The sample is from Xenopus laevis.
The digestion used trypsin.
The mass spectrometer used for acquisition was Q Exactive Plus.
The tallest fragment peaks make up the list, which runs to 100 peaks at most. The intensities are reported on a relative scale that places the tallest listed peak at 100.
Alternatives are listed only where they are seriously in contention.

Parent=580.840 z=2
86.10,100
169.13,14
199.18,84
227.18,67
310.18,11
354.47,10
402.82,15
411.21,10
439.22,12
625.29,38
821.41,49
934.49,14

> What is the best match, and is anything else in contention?
LLLPVWEYK
Chance of being right: 0.99
Competing matches: none

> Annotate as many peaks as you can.
imm(L/I) (86.10), a2 (199.18), b2 (227.18), y2 (310.18), y6^2 (411.21), y3 (439.22), y4 (625.29), y6 (821.41), y7 (934.49)

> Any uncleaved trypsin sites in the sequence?
No missed cleavages.